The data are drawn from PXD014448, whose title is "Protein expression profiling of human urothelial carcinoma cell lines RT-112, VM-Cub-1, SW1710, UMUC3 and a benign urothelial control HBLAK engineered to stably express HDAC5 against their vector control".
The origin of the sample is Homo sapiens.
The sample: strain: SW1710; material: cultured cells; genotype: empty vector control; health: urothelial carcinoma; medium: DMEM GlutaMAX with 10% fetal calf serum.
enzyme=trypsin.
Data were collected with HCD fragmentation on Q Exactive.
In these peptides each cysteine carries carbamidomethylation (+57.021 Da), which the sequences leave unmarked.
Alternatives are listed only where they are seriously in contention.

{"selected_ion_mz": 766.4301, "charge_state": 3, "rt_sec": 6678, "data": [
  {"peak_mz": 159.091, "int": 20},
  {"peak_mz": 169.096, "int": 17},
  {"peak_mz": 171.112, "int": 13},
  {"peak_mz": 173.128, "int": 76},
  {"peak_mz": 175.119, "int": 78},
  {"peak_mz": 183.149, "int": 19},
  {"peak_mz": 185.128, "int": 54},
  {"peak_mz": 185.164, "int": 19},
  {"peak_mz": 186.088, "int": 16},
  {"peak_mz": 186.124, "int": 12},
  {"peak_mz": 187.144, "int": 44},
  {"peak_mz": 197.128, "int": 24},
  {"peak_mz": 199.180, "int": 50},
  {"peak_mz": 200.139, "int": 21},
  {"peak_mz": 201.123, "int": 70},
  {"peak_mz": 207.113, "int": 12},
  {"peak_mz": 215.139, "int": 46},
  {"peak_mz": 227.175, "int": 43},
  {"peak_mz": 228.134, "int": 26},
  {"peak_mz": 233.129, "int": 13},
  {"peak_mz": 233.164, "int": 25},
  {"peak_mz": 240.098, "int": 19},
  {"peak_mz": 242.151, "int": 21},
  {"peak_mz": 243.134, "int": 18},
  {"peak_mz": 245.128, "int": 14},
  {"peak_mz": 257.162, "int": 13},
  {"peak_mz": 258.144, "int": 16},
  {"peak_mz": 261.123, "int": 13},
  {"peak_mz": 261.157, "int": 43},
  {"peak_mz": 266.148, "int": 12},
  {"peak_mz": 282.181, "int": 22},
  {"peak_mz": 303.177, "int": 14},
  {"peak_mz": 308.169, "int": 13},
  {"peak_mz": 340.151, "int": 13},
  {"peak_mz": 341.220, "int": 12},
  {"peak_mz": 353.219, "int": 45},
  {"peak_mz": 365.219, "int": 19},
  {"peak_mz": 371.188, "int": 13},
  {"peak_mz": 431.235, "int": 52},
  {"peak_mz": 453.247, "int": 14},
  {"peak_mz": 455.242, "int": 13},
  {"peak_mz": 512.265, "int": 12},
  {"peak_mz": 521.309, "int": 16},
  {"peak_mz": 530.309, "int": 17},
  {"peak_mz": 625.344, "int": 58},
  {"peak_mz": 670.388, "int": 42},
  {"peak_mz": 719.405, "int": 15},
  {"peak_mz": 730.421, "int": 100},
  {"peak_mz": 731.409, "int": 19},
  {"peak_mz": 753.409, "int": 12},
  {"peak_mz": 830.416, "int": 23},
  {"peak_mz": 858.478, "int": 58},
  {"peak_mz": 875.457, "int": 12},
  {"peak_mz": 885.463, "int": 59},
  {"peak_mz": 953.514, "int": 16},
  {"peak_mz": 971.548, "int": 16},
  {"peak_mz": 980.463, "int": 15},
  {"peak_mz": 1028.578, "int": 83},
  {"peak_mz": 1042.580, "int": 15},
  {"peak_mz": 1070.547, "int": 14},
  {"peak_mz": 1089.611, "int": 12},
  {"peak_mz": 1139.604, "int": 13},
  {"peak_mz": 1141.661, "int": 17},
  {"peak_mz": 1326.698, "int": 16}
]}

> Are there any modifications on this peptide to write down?
Nope.

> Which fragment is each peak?
730.421 -> y6, 1028.578 -> y9, 175.119 -> y1, 885.463 -> b8, 858.478 -> y7, 625.344 -> b6, 431.235 -> y3, 1141.661 -> y10, 530.309 -> y4, 258.144 -> internal SLG, 971.548 -> y8, 1326.698 -> b13, 303.177 -> y2, 455.242 -> b4, 171.112 -> b2, 308.169 -> b3, 512.265 -> b5, 341.220 -> internal LVQ

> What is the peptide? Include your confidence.
AVHFGLPYLASLGIQSLVQQR, probability 99%

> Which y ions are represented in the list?
y1, y2, y3, y4, y6, y7, y8, y9 and y10.